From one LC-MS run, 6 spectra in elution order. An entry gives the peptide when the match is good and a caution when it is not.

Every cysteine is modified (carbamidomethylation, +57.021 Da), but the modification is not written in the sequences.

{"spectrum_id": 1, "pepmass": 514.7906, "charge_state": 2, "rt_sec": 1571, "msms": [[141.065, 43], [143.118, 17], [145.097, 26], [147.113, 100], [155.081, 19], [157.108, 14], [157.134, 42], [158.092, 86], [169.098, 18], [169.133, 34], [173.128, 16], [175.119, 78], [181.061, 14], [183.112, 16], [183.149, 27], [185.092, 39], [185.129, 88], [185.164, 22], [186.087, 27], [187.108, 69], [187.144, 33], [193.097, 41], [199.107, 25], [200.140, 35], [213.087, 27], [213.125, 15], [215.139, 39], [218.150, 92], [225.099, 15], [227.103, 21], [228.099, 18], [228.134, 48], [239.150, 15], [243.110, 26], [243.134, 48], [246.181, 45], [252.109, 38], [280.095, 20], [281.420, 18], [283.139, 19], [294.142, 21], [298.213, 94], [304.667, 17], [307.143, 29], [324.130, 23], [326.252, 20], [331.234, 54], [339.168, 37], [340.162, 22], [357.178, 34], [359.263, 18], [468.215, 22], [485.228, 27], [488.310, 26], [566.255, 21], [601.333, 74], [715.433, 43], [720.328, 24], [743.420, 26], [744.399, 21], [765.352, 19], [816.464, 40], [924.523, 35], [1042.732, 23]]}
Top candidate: NAQNLELVK
Probability: 85%
Precursor mass error: +0.4 ppm
Bonds covered: 6 of 8
Explained peaks: y1 +K = 147.11, y2 +V = 246.18, y3 +L = 359.26, y4 +E = 488.31, y6 +NL = 715.43, b2 +NA = 186.09, a2 = 158.09

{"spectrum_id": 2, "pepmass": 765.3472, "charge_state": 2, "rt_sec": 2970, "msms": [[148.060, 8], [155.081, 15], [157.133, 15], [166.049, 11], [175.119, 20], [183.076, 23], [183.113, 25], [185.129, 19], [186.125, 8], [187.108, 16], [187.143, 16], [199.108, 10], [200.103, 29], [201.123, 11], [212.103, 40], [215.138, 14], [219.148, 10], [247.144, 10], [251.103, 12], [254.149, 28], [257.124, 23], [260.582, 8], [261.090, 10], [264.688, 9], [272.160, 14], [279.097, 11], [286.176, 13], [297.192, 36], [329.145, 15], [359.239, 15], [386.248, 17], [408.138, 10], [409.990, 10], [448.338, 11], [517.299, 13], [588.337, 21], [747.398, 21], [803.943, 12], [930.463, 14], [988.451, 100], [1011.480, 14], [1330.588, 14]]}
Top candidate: AQGFDYEMAEQLK
Probability: 75%
Explained peaks: y4 = 517.30, y5 +A = 588.34, y8 +YEM = 1011.48, y11 +GFD = 1330.59, b2 +AQ = 200.10, b3 +G = 257.12, b2-NH3 = 183.08

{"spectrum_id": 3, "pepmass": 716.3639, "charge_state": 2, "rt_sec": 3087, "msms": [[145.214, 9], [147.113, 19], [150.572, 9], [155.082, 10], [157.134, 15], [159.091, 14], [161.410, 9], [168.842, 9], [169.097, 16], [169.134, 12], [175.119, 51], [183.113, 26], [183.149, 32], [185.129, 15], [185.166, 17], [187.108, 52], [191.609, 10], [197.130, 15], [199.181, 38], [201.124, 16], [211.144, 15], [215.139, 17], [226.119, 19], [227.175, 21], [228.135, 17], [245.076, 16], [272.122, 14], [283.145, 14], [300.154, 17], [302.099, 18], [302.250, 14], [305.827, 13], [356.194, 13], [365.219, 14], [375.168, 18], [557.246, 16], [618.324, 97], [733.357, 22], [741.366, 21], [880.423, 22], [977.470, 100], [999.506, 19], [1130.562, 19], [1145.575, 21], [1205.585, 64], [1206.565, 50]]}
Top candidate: ILGGNPFDSQLDR
Probability: 95%
Precursor mass error: -1.5 ppm
Bonds covered: 6 of 12
Explained peaks: y1 +R = 175.12, y5 = 618.32, y6 +D = 733.36, y7 +F = 880.42, y8 +P = 977.47, b2 +IL = 227.18, a2 = 199.18, int LGG = 228.14

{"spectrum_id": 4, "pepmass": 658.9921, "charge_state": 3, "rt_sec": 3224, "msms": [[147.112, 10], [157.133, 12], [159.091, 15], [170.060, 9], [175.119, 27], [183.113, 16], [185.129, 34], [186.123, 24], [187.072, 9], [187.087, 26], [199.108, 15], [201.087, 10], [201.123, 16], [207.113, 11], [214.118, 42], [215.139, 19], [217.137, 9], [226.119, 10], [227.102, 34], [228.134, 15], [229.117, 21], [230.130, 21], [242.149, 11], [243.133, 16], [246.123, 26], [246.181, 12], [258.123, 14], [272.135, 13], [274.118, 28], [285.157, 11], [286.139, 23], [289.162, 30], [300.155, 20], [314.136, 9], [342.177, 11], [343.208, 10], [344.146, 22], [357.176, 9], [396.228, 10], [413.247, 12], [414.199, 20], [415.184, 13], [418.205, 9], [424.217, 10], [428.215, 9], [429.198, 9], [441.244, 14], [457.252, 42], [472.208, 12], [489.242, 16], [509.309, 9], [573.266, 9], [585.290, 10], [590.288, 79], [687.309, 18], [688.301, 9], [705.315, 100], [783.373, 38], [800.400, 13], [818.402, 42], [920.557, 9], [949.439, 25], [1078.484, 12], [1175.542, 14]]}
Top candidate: unassigned

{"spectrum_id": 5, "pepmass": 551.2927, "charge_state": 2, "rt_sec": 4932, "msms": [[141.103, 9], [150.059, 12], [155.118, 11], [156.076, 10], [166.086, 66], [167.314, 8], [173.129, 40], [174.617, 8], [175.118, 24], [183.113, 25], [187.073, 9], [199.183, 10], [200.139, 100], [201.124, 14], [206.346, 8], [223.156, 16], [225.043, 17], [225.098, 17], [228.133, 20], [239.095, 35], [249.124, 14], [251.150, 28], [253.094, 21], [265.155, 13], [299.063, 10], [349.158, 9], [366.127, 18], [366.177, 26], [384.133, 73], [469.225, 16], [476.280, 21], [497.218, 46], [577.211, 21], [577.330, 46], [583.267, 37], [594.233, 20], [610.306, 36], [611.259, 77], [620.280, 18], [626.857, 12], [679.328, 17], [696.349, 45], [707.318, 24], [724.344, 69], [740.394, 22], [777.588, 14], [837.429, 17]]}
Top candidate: unknown

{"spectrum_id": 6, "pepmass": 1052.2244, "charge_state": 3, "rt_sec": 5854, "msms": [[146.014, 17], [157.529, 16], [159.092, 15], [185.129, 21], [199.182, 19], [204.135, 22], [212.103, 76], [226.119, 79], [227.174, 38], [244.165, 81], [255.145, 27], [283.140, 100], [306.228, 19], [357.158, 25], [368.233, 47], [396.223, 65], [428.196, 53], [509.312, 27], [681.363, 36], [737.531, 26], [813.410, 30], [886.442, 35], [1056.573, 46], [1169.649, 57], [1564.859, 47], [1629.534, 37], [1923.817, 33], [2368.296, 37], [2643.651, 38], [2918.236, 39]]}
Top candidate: ALIEGGFQSIPQMAFPGGALIGDSAGLVNVPK
Probability: 60%
Explained peaks: y2 +PK = 244.17, y11 = 1056.57, y12 +I = 1169.65, y17 = 1564.86, b2 +AL = 185.13, b9-NH3 = 886.44, int PGG = 212.10, int PGGA = 283.14, int PQM = 357.16, int PGGAL = 396.22, int PQMA = 428.20

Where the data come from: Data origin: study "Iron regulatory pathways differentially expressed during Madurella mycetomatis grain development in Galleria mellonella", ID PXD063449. Derived from Madurella mycetomatis. Experimental condition: strain: MM55; material: mycelia; treatment: iron limitation; time: 7 days; medium: iron-deplete yeast nitrogen base with glucose and glutamine, pH 6.5; extract: SDS lysate, FASP tryptic digest. Protease used: trypsin. Acquisition details: instrument Q Exactive, fragmentation HCD.